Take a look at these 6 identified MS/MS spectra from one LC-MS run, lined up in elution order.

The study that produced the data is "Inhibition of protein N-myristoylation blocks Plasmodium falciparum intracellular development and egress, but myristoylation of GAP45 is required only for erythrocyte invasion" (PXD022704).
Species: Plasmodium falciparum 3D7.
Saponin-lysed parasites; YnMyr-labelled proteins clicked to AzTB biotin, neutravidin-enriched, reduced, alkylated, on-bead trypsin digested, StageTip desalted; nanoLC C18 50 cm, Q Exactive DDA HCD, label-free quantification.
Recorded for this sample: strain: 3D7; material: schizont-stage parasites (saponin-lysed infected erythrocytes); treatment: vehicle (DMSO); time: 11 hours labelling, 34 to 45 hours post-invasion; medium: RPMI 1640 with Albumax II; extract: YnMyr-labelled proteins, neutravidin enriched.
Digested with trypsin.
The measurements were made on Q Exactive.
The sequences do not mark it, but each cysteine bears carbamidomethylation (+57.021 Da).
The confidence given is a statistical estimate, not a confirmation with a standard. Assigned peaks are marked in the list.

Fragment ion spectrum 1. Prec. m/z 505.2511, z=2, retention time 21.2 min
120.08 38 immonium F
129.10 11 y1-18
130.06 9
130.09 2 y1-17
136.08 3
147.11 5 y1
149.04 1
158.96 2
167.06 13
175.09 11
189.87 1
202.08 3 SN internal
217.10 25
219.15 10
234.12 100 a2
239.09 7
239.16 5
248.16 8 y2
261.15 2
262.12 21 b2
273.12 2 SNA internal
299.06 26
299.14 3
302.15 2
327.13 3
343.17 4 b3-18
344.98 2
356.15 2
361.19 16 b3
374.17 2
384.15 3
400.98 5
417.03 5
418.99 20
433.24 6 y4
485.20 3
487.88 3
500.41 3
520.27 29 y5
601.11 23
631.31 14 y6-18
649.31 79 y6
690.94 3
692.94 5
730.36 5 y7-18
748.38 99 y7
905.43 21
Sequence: NFVESNATK
Match probability: 0.99
Mass error: +0.0 ppm
Matched intensity: 66%
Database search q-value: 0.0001

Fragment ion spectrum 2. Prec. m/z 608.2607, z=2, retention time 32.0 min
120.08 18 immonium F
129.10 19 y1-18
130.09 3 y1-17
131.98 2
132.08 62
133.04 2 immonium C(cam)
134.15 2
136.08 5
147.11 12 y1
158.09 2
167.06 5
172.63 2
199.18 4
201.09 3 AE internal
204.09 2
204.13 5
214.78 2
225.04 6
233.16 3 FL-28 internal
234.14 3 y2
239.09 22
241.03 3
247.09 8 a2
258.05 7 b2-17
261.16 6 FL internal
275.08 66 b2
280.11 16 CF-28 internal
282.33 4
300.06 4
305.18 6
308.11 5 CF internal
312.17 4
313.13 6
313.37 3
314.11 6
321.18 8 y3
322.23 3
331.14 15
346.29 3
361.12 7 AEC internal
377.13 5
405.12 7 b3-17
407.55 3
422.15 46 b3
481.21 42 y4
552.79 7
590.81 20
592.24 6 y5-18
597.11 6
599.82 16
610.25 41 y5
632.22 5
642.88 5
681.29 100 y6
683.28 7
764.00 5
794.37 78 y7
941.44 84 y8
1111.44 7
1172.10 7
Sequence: NCFLAECSSK
Match probability: 0.99
Mass error: +0.7 ppm
Matched intensity: 68%
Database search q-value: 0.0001

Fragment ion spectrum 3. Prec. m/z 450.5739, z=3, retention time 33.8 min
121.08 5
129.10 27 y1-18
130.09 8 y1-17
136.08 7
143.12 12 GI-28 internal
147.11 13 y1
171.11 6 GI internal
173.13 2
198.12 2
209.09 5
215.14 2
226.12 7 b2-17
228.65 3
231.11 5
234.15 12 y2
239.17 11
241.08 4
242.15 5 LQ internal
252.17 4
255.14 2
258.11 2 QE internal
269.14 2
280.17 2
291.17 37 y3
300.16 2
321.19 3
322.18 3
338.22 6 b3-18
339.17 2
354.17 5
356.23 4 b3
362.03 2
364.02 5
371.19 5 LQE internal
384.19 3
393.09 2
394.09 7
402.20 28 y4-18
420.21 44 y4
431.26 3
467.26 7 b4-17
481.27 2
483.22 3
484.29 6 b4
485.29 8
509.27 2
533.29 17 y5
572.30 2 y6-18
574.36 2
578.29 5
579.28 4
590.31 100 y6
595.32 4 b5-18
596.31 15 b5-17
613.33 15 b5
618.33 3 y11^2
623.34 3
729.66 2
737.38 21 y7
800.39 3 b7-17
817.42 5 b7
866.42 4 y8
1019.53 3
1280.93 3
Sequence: NKLQEFGIEGSK
Match probability: 0.99
Mass error: +0.9 ppm
Matched intensity: 76%
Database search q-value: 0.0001

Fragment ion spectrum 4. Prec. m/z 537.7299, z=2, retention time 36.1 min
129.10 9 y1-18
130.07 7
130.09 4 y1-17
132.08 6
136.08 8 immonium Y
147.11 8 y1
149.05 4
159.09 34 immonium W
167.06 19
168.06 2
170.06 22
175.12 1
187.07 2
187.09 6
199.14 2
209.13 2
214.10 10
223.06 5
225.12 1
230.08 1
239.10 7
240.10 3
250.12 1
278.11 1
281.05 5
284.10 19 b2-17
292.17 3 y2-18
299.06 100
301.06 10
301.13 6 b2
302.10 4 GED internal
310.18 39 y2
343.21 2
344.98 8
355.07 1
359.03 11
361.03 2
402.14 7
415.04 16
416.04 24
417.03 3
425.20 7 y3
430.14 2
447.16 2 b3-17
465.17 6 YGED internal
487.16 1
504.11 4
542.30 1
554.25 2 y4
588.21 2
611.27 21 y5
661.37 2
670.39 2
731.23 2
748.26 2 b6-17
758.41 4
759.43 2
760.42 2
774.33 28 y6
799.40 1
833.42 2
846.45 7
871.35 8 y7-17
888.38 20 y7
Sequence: WNYGEDYK
Match probability: 0.99
Mass error: -0.2 ppm
Matched intensity: 41%
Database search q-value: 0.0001

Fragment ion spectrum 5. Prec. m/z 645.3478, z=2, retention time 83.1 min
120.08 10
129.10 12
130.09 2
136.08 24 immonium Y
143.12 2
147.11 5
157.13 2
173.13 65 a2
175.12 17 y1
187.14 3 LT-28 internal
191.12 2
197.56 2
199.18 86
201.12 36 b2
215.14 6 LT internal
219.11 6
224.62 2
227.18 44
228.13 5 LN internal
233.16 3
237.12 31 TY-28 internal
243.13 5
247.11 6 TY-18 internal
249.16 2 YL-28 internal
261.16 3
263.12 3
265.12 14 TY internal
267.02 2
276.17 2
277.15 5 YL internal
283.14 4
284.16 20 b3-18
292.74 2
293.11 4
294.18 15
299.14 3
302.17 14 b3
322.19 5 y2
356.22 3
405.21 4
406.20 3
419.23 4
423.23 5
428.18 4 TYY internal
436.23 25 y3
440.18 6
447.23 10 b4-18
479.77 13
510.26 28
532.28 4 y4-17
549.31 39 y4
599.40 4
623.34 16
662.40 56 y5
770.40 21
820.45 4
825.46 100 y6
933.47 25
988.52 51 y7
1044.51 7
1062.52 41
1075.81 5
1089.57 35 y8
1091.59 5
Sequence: SLTYYLLNFR
Match probability: 0.99
Mass error: -0.4 ppm
Matched intensity: 58%
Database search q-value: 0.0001
Probable co-eluting peptide: ILEYFISEFK (2+), giving y1 147.11, b2 227.18, y2 294.18, b3 356.22, y4 510.26, y5 623.34, y6 770.40, y7 933.47, y8 1062.52

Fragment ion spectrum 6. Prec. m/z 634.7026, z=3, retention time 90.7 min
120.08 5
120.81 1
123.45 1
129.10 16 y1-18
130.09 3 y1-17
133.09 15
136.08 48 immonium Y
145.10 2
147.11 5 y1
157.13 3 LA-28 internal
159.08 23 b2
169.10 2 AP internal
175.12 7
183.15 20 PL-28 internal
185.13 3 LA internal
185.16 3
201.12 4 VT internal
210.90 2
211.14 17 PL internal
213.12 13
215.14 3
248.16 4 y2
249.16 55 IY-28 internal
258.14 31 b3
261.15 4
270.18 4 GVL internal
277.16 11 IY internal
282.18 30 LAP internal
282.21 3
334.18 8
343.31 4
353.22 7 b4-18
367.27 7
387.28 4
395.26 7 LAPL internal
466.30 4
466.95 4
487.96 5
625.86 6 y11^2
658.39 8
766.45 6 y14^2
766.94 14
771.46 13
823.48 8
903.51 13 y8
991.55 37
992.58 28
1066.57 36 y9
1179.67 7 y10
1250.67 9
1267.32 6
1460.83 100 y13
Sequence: TGVLAPLAIYAEIKDVTK
Match probability: 0.99
Mass error: -0.7 ppm
Matched intensity: 68%
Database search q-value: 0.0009